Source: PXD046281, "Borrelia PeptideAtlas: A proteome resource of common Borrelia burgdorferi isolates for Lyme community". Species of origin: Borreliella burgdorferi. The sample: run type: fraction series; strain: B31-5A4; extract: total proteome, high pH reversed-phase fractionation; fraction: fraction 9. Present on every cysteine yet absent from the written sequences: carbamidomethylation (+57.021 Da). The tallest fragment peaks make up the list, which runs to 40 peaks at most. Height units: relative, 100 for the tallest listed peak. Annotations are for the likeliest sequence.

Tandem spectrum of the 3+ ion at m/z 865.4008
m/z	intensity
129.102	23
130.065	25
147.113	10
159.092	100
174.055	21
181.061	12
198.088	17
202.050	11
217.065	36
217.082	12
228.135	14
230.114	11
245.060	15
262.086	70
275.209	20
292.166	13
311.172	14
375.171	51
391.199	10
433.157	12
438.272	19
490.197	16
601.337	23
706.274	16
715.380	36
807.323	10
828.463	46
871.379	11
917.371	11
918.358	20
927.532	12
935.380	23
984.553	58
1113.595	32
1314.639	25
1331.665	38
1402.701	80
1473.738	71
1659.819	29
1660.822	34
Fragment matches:
147.113 → y1+
275.209 → y2+
438.272 → y3+
601.337 → y4+
715.380 → y5+
828.463 → y6+
927.532 → y7+
984.553 → y8+
1113.595 → y9+
1659.819 → y13+
262.086 → b2+
375.171 → b3+
490.197 → b4+
706.274 → b6+
807.323 → b7+
935.380 → b8+
129.102 → y1-H2O+
198.088 → b2-CH4SO+
245.060 → b2-NH3+
311.172 → b3-CH4SO+
871.379 → b8-CH4SO+
917.371 → b8-H2O+
918.358 → b8-NH3+
217.082 → int(DT)
228.135 → int(NI)
230.114 → int(TQ)
292.166 → int(YK)
391.199 → int(LNY)
433.157 → int(DTDT)
159.092 → imm. W
1660.822 → y13+ isotope
Likeliest peptide: M(ox)NIDTDTQW(ox)AAW(ox)EGVLNYYKK (0.99)
Elemental formula: C116H168N28O38S
Precursor error: +0.4 ppm
Observed mass: 2593.181 Da